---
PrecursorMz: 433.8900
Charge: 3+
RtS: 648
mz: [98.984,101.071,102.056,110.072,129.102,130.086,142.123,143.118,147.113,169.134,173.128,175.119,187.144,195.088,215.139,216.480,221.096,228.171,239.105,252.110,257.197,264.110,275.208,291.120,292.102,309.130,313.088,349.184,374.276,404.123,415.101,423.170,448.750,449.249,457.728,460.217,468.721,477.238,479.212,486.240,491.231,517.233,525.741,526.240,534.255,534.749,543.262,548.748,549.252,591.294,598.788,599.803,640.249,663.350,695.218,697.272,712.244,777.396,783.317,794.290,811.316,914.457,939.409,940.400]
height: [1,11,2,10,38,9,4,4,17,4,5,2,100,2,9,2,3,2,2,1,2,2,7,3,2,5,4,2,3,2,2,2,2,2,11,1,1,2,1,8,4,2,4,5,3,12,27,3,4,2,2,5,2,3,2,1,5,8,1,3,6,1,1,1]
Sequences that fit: {"TINGHNC[Carbamidomethyl]EVKK": 0.90}
Chemical formula: C53H90N18O18S
Calculated monoisotopic mass: 1298.6401 Da
Error: +6.2 ppm
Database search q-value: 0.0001
From protein: Heterogeneous nuclear ribonucleoprotein A3 (HNRNPA3, P51991)
Organism: Homo sapiens
Observed mass: 1298.648 Da
Termini: one end was not made by the enzyme
Residues whose order the peaks leave open: C7-E8
Fragment annotation: 102.06 [immonium E], 110.07 [immonium H], 129.10 [y1-H2O+], 130.09 [y1-NH3+], 147.11 [y1+], 187.14 [a2+], 195.09 [int GH], 215.14 [b2+], 228.17 [int VK], 252.11 [int HN], 257.20 [y2-H2O+], 275.21 [y2+], 309.13 [int NGH], 374.28 [y3+], 404.12 [int NC[Carbamidomethyl]E], 423.17 [int NGHN], 457.73 [y7++], 477.24 [y8-H2O++], 486.24 [y8++], 534.26 [y9-H2O++], 534.75 [y9-NH3++], 543.26 [y9++], 591.29 [y10-NH3++], 599.80 [y10++], 663.35 [y5+], 777.40 [y6+], 914.46 [y7+]

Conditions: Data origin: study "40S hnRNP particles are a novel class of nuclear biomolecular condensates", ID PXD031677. Taxon: Homo sapiens. The digesting enzyme was trypsin.